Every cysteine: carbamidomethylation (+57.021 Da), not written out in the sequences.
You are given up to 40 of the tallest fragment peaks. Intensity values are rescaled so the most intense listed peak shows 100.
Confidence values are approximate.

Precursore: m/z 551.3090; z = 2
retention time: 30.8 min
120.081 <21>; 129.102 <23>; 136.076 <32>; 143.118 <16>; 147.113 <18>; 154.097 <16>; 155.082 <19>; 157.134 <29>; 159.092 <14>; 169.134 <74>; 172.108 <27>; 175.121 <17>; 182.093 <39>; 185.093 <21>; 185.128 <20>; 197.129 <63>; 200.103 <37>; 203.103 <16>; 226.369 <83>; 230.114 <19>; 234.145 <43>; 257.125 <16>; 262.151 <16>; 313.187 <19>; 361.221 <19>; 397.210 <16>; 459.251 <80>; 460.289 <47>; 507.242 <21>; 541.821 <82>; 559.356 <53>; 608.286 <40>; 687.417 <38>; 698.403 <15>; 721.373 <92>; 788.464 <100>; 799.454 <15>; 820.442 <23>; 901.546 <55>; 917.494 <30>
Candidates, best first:
- LAPVITGTN(+0.98)SK 0.98
PTMs: deamidation on N9 | Share of listed intensity explained: 29% | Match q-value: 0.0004 | Protein: Isoform 5 of Synaptotagmin-like protein 2 (SYTL2, Q9HCH5-7) | Residues: 265-275 | Taxon: Homo sapiens | Order taken from the database: L1-A2, G7-N9
Assignments: 129.102 is y1-H2O, 147.113 is y1, 157.134 is a2, 185.128 is b2, 234.145 is y2, 459.251 is y9++, 507.242 is y5, 608.286 is y6, 721.373 is y7, 820.442 is y8, 917.494 is y9

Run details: The material is from Homo sapiens. Sample details: strain: MCF7; material: cells; extract: pan-14-3-3 immunoprecipitation. Cleaved with trypsin. Fragmentation was carried out by HCD, with Orbitrap Exploris 480 as the instrument.